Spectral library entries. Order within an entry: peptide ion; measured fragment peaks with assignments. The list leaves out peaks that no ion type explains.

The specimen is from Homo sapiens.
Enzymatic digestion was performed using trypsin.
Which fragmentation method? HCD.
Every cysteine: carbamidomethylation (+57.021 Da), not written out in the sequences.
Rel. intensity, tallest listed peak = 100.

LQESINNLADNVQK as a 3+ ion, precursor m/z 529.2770
#1 129.102 = 14 [y1-H2O]
#2 130.086 = 6 [y1-NH3]
#3 147.112 = 6 [y1]
#4 225.122 = 11 [b2-NH3]
#5 229.093 = 5 [internal NN]
#6 230.077 = 6 [internal DN]
#7 242.150 = 30 [b2]
#8 257.160 = 12 [y2-H2O]
#9 258.109 = 4 [internal QE]
#10 258.145 = 25 [y2-NH3]
#11 275.171 = 20 [y2]
#12 301.113 = 6 [internal ADN]
#13 342.178 = 5 [internal INN]
#14 371.193 = 13 [b3]
#15 374.242 = 5 [y3]
#16 440.214 = 16 [b4-H2O]
#17 458.223 = 17 [b4]
#18 488.283 = 16 [y4]
#19 553.297 = 5 [b5-H2O]
#20 603.308 = 44 [y5]
#21 674.345 = 100 [y6]
#22 685.348 = 6 [b6]
#23 782.369 = 21 [b7-NH3]
#24 799.395 = 15 [b7]
ID confidence: 0.99

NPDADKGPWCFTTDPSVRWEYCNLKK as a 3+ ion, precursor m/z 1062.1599
#1 120.081 = 3 [imm(F)]
#2 129.102 = 48 [y1-H2O]
#3 130.086 = 6 [y1-NH3]
#4 136.075 = 3 [imm(Y)]
#5 147.113 = 12 [y1]
#6 159.091 = 3 [imm(W)]
#7 184.108 = 5 [a2]
#8 195.076 = 8 [b2-NH3]
#9 212.103 = 15 [b2]
#10 213.087 = 2 [internal PD]
#11 242.185 = 3 [internal LK]
#12 257.197 = 2 [y2-H2O]
#13 275.207 = 13 [y2]
#14 284.122 = 2 [internal PDA]
#15 309.119 = 7 [b3-H2O]
#16 310.101 = 5 [b3-NH3]
#17 327.130 = 5 [b3]
#18 381.140 = 5 [b4-NH3]
#19 388.291 = 3 [y3]
#20 398.167 = 9 [b4]
#21 399.149 = 10 [internal PDAD]
#22 496.167 = 6 [b5-NH3]
#23 502.335 = 2 [y4]
#24 513.193 = 14 [b5]
#25 527.246 = 6 [internal PDADK]
#26 641.289 = 11 [b6]
#27 680.301 = 4 [b7-H2O]
#28 681.285 = 3 [b7-NH3]
#29 698.306 = 10 [b7]
#30 781.398 = 4 [y12-H2O^2]
#31 781.897 = 8 [y12-NH3^2]
#32 790.405 = 100 [y12^2]
#33 825.427 = 4 [y6]
#34 948.957 = 2 [y15^2]
#35 981.437 = 3 [b9]
#36 1022.492 = 4 [y16^2]
#37 1056.158 = 5 [precursor-H2O^3]
#38 1056.482 = 19 [precursor-NH3^3]
#39 1102.518 = 4 [y17^2]
#40 1244.091 = 11 [y19^2]
#41 1263.576 = 3 [y20-H2O^2]
#42 1272.603 = 25 [y20^2]
#43 1336.648 = 6 [y21^2]
#44 1390.584 = 3 [b23-NH3^2]
#45 1399.096 = 5 [b23^2]
#46 1429.672 = 4 [y23^2]
#47 1455.636 = 3 [b24^2]
#48 1478.673 = 2 [y24-NH3^2]
#49 1579.800 = 13 [y12]
#50 1588.640 = 5 [b14-NH3]
#51 1605.663 = 17 [b14]
ID confidence: 0.99

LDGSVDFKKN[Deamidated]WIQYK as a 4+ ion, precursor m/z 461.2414
#1 101.071 = 7 [imm(Q)]
#2 120.081 = 33 [imm(F)]
#3 129.102 = 100 [y1-H2O]
#4 130.086 = 12 [y1-NH3]
#5 136.075 = 20 [imm(Y)]
#6 147.112 = 24 [y1]
#7 159.091 = 14 [imm(W)]
#8 201.122 = 28 [a2]
#9 229.116 = 15 [b2]
#10 242.075 = 13 [internal DGS-H2O]
#11 260.086 = 20 [internal DGS]
#12 292.165 = 5 [y2-H2O]
#13 310.175 = 29 [y2]
#14 359.153 = 2 [internal DGSV]
#15 360.688 = 11 [y5-NH3^2]
#16 391.196 = 4 [internal DFK]
#17 419.231 = 5 [y9^3]
#18 420.222 = 14 [y3-H2O]
#19 421.207 = 20 [y3-NH3]
#20 428.228 = 6 [internal WIQ]
#21 438.232 = 19 [y3]
#22 519.294 = 12 [internal DFKK]
#23 538.612 = 5 [y13^3]
#24 551.319 = 23 [y4]
#25 554.810 = 7 [y8^2]
#26 628.343 = 15 [y9^2]
#27 676.847 = 2 [y10-H2O^2]
#28 677.349 = 6 [y10-NH3^2]
#29 685.856 = 27 [y10^2]
#30 735.391 = 12 [y11^2]
#31 735.887 = 14 [y11^2 isotope]
#32 737.395 = 42 [y5]
#33 778.904 = 9 [y12^2]
#34 807.417 = 5 [y13^2]
#35 852.424 = 25 [y6]
#36 980.522 = 15 [y7]
ID confidence: 0.99

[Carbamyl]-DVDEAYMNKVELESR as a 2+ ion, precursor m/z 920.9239
#1 136.076 = 13 [imm(Y)]
#2 159.040 = 11 [b1]
#3 175.119 = 24 [y1]
#4 187.108 = 5 [internal VD-CO]
#5 189.087 = 10 [internal ES-CO]
#6 199.072 = 4 [internal ES-H2O]
#7 201.087 = 5 [internal EA]
#8 215.102 = 27 [internal VD]
#9 217.081 = 37 [internal ES]
#10 230.115 = 4 [a2]
#11 245.076 = 46 [internal DE]
#12 245.124 = 4 [y2-NH3]
#13 258.108 = 30 [b2]
#14 262.150 = 70 [y2]
#15 316.113 = 25 [internal DEA]
#16 330.167 = 28 [internal LES]
#17 344.144 = 28 [internal VDE]
#18 373.136 = 48 [b3]
#19 391.192 = 20 [y3]
#20 415.181 = 11 [internal VDEA]
#21 487.769 = 4 [y8^2]
#22 502.177 = 71 [b4]
#23 504.277 = 38 [y4]
#24 573.214 = 68 [b5]
#25 633.319 = 60 [y5]
#26 634.820 = 25 [y10^2]
#27 670.340 = 26 [y11^2]
#28 725.851 = 5 [y12-H2O^2]
#29 726.345 = 10 [y12-NH3^2]
#30 732.387 = 60 [y6]
#31 734.855 = 46 [y12^2]
#32 736.277 = 17 [b6]
#33 792.373 = 25 [y13^2]
#34 833.384 = 4 [y14-NH3^2]
#35 841.904 = 39 [y14^2]
#36 860.483 = 38 [y7]
#37 912.408 = 100 [precursor-NH3^2]
#38 957.497 = 19 [y8-NH3]
#39 974.526 = 75 [y8]
#40 1105.564 = 97 [y9]
#41 1191.501 = 4 [b10-NH3]
#42 1251.609 = 5 [y10-NH3]
#43 1268.628 = 82 [y10]
#44 1339.659 = 36 [y11]
#45 1583.730 = 9 [y13]
ID confidence: 0.99

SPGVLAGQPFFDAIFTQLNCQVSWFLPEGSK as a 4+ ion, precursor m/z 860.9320
#1 101.071 = 16 [imm(Q)]
#2 120.081 = 66 [imm(F)]
#3 129.102 = 16 [y1-H2O]
#4 147.113 = 12 [y1]
#5 159.091 = 25 [imm(W)]
#6 186.087 = 6 [internal GQ]
#7 211.144 = 7 [internal LP]
#8 217.132 = 15 [internal PF-CO]
#9 228.134 = 12 [internal LN]
#10 230.114 = 9 [internal TQ]
#11 242.150 = 10 [internal QL]
#12 245.129 = 6 [internal PF]
#13 246.123 = 4 [internal SW-CO]
#14 263.102 = 8 [internal FD]
#15 274.119 = 10 [internal SW]
#16 289.095 = 7 [internal CQ]
#17 291.166 = 13 [y3]
#18 313.187 = 10 [a4]
#19 341.181 = 9 [b4]
#20 367.235 = 6 [internal PGVL]
#21 370.209 = 4 [internal LAGQ]
#22 377.181 = 6 [internal FTQ]
#23 388.163 = 6 [internal LNC]
#24 403.138 = 8 [internal NCQ]
#25 421.187 = 4 [internal SWF]
#26 454.264 = 11 [b5]
#27 499.252 = 10 [y5-H2O]
#28 507.222 = 26 [internal PFFD]
#29 517.261 = 100 [y5]
#30 525.301 = 11 [b6]
#31 578.259 = 8 [internal PFFDA]
#32 630.343 = 31 [y6]
#33 692.362 = 10 [b8-H2O]
#34 693.362 = 11 [b8-NH3]
#35 710.384 = 55 [b8]
#36 777.413 = 36 [y7]
#37 954.498 = 20 [b10]
#38 963.487 = 22 [y8]
#39 1050.526 = 51 [y9]
#40 1149.578 = 12 [y10]
#41 1216.603 = 7 [b12]
#42 1277.640 = 6 [y11]
#43 1287.642 = 19 [b13]
#44 1400.706 = 4 [b14]
#45 1437.695 = 4 [y12]
ID confidence: 0.98